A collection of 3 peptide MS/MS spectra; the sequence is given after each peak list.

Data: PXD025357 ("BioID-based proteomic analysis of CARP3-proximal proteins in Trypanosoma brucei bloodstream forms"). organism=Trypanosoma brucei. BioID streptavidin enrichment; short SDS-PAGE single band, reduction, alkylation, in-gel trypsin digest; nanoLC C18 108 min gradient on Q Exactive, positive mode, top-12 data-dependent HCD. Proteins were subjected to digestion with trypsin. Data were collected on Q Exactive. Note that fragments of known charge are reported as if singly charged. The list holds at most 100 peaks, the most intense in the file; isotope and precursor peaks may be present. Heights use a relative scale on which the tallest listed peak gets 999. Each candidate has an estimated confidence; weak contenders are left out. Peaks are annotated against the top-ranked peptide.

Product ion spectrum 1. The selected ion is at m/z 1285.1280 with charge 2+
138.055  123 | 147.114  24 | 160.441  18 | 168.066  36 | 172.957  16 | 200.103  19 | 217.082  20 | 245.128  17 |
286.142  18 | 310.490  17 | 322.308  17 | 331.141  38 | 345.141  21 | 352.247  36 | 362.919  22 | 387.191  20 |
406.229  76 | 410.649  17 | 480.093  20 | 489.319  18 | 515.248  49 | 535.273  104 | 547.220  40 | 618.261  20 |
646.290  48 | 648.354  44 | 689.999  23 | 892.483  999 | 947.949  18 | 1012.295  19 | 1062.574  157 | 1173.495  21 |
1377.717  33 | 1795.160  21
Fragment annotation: y1 +K = 147.114, y4 +TSA = 406.229, y5 +E = 535.273, y6 +L = 648.354, y8 +PF = 892.483, y10 +GI = 1062.574, y13 +DSL = 1377.717, b3 +AVD = 286.142, b4 +T = 387.191, b5 +Q = 515.248, b6 +M = 646.290, internal-AQ = 200.103, internal-DT = 217.082, internal-PF = 245.128, internal-DTQ = 345.141
Top candidate: AVDTQMAQEFADSLGIPFLETSAK
Probability: 90%
Explained intensity: 75% | Bond coverage: 11 of 23 | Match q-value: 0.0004

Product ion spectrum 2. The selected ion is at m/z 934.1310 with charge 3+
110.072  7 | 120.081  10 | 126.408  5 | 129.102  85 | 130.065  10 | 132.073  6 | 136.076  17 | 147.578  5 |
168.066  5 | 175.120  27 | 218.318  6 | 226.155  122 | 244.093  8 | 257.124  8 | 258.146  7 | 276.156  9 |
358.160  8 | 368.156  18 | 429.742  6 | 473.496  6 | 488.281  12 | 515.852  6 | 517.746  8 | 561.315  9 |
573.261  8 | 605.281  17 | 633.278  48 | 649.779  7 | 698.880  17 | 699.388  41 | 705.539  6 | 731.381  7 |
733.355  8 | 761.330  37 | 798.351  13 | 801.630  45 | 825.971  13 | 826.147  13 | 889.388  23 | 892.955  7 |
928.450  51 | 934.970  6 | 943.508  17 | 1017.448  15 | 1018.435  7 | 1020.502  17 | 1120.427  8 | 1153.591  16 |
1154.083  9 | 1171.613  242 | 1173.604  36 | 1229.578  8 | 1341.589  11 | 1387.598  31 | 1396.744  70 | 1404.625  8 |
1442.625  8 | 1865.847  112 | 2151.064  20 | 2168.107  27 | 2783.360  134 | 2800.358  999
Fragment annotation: y1 +R = 175.120, y4 +ALE = 488.281, y8 = 943.508, y10 +PM = 1171.613, y12 +PK = 1396.744, y12(2+) = 698.880, y19 = 2168.107, b3 +[Gln->pyro-Glu]-QQQ = 368.156, b5 +QH = 633.278, b6 +Q = 761.330, b7 +Q = 889.388, b8 +Q = 1017.448, b9(2+) +Q = 573.261, b12 +TSA = 1404.625, y10-H2O = 1153.591, y19-NH3 = 2151.064, b12-NH3 = 1387.598, a5 = 605.281, precursor-NH3(3+) = 928.450, precursor = 2800.358, H immonium = 110.072
Top candidate: [Gln->pyro-Glu]-QQQQHQQQQTSAPKPMLVNEALER
Probability: 90%
Explained intensity: 66% | Bond coverage: 11 of 23 | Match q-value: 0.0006

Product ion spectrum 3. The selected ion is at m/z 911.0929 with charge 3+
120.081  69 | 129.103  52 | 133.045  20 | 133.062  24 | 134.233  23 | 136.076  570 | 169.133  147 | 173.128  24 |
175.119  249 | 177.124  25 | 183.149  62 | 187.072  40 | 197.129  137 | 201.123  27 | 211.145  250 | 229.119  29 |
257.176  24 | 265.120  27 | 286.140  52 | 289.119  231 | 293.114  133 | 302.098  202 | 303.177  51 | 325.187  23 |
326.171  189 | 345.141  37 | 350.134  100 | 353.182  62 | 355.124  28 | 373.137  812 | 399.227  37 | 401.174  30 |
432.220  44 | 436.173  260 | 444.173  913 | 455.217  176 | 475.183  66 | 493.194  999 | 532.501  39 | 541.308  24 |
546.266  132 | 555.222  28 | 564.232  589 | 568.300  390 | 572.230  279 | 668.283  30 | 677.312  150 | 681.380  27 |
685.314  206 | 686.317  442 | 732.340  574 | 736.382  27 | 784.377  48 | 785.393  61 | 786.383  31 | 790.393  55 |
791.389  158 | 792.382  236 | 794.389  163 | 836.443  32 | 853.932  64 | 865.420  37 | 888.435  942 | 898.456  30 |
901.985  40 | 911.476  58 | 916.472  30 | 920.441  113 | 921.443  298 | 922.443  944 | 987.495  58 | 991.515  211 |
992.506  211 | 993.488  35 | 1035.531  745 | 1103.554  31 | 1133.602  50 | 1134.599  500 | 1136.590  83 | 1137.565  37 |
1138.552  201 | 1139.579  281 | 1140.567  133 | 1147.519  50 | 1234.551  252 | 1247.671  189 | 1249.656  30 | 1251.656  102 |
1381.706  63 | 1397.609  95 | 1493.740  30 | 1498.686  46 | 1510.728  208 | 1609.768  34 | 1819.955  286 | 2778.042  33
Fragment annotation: y1 +R = 175.119, y4 +QNE = 546.266, y5 +W = 732.340, y7 +GV = 888.435, y8 +V = 987.495, y9 +C[Carbamidomethyl] = 1147.519, y10 +S = 1234.551, y11 +Y = 1397.609, y12 +T = 1498.686, b3 +[Acetyl]-TYE = 436.173, b4 +G = 493.194, b5 +A = 564.232, b6 +I = 677.312, y3-NH3 = 401.174, y4-NH3(2+) = 265.120, b2-H2O = 289.119, b4-H2O = 475.183, internal-GID = 286.140, internal-YEG = 350.134, internal-IGID = 399.227, C(cam) immonium = 133.045, Y immonium = 136.076
Top candidate: [Acetyl]-TYEGAIGIDLGTTYSC[Carbamidomethyl]VGVWQNER
Probability: 98%
Explained intensity: 33% | Bond coverage: 13 of 23 | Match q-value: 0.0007